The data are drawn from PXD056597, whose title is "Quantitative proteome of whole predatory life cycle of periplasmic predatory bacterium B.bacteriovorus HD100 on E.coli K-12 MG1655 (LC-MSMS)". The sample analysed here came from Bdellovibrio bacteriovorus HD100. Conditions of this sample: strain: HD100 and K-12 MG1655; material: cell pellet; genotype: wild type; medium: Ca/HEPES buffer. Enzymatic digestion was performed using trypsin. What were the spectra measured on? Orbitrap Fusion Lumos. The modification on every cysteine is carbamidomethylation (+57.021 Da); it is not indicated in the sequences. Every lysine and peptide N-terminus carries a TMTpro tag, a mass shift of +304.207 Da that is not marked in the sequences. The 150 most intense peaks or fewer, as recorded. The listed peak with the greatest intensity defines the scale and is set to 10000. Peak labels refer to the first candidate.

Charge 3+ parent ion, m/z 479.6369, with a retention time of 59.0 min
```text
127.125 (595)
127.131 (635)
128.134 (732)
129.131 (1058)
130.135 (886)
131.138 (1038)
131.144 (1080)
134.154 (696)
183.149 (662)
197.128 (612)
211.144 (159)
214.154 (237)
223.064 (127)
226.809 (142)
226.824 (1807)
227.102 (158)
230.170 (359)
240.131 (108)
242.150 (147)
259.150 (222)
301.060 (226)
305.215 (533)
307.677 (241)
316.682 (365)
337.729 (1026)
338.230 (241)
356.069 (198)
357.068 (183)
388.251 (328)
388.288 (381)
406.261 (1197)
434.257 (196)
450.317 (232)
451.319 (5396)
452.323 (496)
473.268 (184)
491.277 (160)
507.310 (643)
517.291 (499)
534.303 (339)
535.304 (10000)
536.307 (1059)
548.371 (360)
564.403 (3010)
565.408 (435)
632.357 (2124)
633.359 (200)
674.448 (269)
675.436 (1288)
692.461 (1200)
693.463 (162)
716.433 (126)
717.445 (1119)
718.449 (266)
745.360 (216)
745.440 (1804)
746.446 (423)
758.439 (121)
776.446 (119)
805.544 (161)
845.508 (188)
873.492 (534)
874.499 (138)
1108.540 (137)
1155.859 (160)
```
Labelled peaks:
  127.125 reporter
  127.131 reporter
  128.134 reporter
  129.131 reporter
  130.135 reporter
  131.138 reporter
  131.144 reporter
  134.154 reporter
  183.149 internal PI-CO
  211.144 internal PI
  214.154 internal IQ-CO
  227.102 internal EP
  242.150 internal IQ
  305.215 intact tag
  406.261 b1
  451.319 y1
  452.323 y1 13C
  507.310 a2
  517.291 b2-H2O
  535.304 b2
  536.307 b2 13C
  564.403 y2
  565.408 y2 13C
  632.357 b3
  633.359 b3 13C
  674.448 y3-H2O
  675.436 y3-NH3
  692.461 y3
  693.463 y3 13C
  717.445 a4
  718.449 a4 13C
  745.440 b4
  746.446 b4 13C
  805.544 y4
  845.508 a5
  873.492 b5
  874.499 b5 13C
Top candidate: TEPIQIK
P(correct): 0.99
Molecular formula: C53[13C]14H115N11[15N]4O18; Monoisotopic mass: 1435.8896 Da; Explained intensity: 82%; Bond coverage: 6 of 6; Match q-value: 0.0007; Source protein: Transketolase-like pyrimidine-binding domain-containing protein (Bd3475, Q6MHR5); Protein positions: 2-8; Protein's organism: Bdellovibrio bacteriovorus